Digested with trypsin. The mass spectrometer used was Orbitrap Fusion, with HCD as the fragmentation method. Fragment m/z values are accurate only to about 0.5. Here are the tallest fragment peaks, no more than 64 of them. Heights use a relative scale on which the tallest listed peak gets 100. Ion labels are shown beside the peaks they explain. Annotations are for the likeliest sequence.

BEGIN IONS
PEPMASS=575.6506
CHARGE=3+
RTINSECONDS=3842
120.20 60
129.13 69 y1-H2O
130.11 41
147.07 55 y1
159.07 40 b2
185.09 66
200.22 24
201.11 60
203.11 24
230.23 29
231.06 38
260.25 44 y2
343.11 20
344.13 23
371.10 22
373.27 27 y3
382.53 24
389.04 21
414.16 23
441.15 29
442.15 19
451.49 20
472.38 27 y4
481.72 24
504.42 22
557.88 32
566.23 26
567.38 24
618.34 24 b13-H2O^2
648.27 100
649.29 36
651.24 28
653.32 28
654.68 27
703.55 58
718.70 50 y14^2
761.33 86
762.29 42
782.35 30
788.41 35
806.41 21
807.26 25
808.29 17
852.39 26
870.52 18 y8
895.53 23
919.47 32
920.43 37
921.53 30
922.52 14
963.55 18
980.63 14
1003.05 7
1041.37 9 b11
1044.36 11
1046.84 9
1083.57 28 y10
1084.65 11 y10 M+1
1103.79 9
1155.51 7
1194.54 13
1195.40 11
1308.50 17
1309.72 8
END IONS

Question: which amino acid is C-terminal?
K, that is, lysine.

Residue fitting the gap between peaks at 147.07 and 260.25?
The gap equals 113.18 and corresponds to leucine or isoleucine (L/I), which has a residue mass of 113.08.

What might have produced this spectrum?
GTMSAGHNVADLVVILK (high, 99%)

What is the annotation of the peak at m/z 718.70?
The peak at m/z 718.70 is the ion y14^2, which here means the last 14 residues (SAGHNVADLVVILK), charge 2+.